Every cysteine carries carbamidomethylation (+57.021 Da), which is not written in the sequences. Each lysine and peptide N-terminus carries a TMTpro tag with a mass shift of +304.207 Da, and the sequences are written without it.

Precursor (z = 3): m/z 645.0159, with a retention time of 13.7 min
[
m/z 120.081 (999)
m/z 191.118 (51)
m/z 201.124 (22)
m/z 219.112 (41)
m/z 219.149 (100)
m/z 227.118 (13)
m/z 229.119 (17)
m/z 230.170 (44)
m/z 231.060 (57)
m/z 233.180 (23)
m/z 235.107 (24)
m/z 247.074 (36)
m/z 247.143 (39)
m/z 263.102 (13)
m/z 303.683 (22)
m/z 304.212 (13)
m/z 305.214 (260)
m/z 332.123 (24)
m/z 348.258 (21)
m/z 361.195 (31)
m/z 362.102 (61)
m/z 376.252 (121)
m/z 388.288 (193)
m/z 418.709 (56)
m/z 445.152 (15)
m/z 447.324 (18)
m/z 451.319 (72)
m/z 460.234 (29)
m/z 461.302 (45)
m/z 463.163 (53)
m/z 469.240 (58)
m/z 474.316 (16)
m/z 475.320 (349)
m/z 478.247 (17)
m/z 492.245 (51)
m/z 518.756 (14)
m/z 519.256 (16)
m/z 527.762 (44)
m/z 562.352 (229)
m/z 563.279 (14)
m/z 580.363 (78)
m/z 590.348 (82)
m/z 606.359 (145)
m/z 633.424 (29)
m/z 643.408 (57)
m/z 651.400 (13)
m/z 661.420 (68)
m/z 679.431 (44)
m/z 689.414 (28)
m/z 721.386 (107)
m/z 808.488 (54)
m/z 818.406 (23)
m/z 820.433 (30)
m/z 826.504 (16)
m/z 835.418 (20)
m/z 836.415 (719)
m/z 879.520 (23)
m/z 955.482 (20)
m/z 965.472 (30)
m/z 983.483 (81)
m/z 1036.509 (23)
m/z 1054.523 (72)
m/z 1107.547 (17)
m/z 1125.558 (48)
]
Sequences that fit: none found

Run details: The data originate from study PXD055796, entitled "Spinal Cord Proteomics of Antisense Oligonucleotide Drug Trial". Sample from Homo sapiens. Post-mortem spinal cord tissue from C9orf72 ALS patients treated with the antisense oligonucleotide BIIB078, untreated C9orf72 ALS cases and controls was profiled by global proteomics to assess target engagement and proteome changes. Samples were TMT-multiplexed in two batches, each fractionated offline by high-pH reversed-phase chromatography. The sample: run type: fraction series; material: spinal cord tissue; extract: high-pH reversed-phase peptide fraction; fraction: 86. The digestion used trypsin. Tandem mass spectra were obtained on Orbitrap Astral by means of HCD fragmentation.